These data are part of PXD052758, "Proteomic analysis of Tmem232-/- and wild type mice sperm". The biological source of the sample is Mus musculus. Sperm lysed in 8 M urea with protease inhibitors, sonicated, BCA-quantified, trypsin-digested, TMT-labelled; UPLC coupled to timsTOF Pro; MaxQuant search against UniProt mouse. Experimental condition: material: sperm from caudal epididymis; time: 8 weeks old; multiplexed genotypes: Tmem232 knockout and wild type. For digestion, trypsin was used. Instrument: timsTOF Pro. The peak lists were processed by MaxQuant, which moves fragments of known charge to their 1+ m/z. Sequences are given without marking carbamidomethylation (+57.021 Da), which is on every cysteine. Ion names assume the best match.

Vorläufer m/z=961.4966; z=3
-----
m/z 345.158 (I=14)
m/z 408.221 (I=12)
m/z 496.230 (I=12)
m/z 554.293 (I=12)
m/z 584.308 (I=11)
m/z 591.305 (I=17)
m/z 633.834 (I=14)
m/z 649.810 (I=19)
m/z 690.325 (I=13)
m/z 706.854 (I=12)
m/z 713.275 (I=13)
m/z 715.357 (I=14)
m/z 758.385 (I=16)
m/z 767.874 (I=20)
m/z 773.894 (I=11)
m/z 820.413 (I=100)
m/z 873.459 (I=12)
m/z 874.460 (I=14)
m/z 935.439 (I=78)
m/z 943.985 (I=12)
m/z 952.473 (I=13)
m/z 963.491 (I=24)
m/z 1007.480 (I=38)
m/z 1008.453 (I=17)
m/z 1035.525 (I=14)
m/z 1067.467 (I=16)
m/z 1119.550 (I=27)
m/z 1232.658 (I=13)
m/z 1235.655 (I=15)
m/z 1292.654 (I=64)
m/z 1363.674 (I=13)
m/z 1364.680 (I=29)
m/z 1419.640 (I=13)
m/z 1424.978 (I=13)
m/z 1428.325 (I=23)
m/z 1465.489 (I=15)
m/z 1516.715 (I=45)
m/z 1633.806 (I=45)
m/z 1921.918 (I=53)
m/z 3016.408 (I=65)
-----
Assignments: 820.413: y6 | 935.439: y7 +D | 1119.550: y9 +LA | 1232.658: y10 +L | 1292.654: b12 | 1363.674: b13 +A | 767.874: b15-NH3 2+ | 1633.806: b16-NH3 | 873.459: b17-H2O 2+
ID: LLVHGPTSETEQATSVLLADPCFQLR (60%); else anything else (40%)